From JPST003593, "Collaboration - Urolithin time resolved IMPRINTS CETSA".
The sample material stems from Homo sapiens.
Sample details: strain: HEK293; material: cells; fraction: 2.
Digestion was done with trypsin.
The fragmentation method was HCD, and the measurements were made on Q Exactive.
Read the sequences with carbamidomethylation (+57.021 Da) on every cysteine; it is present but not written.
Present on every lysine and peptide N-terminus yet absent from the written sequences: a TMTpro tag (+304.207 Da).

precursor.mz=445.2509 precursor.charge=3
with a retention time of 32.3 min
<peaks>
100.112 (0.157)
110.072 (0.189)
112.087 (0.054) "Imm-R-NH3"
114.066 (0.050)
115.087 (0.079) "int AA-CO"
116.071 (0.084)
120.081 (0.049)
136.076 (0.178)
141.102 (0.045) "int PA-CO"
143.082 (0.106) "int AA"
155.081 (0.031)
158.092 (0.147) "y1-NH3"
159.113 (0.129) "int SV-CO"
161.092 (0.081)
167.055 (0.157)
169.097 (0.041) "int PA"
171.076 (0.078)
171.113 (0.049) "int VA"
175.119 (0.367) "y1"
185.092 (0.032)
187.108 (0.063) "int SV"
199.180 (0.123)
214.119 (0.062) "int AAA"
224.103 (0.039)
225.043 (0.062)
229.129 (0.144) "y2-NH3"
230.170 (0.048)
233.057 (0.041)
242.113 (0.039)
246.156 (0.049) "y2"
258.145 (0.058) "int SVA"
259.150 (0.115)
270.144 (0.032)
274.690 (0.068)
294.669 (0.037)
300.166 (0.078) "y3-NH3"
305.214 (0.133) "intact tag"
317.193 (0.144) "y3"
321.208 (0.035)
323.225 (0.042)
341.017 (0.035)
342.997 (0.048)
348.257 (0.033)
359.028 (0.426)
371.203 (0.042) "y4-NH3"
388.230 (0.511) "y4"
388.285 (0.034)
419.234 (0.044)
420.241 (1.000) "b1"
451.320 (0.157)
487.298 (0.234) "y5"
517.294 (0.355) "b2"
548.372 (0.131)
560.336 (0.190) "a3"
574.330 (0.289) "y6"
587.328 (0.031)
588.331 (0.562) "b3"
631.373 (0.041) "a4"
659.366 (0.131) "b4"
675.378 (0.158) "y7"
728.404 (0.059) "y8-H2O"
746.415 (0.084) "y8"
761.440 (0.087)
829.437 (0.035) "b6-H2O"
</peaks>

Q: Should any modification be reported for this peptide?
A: No, there is none to report.

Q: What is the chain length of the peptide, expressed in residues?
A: Length: 11 residues.

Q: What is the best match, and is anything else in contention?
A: DPAATSVAAAR
How sure: 0.99

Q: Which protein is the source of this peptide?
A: Ubiquitin-conjugating enzyme E2 C (UBE2C, O00762), residues 7 to 17.

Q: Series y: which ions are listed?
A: y1, y2, y3, y4, y5, y6, y7 and y8.